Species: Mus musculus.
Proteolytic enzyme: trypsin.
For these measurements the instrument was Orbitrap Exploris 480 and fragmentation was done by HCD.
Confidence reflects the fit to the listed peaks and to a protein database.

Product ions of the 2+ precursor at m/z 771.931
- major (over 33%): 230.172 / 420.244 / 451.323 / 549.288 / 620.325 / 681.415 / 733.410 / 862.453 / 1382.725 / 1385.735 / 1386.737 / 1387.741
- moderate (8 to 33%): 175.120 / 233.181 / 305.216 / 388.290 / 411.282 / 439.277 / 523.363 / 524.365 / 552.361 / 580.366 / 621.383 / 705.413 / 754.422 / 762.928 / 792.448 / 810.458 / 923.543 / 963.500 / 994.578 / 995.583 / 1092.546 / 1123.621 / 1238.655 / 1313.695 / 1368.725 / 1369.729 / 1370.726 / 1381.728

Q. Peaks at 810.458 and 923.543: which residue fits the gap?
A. A difference of 113.085 is observed; it matches leucine or isoleucine (L/I), residue mass 113.084.

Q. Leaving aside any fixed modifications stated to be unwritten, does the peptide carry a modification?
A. Modified: yes (a TMTpro tag on the N-terminus and a TMTpro tag on K8).

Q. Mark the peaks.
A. [(305.216, "intact tag"), (420.244, "b1"), (451.323, "y1"), (549.288, "b2"), (580.366, "y2"), (620.325, "b3"), (681.415, "y3"), (705.413, "a4"), (733.410, "b4"), (762.928, "precursor-H2O²⁺"), (792.448, "y4-H2O"), (810.458, "y4"), (862.453, "b5"), (923.543, "y5"), (963.500, "b6"), (994.578, "y6"), (995.583, "y6 13C"), (1092.546, "b7"), (1123.621, "y7")]

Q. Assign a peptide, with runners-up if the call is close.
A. {"(+304.21)-DEALETEK(+304.21)": 0.99}

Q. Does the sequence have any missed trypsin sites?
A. None present.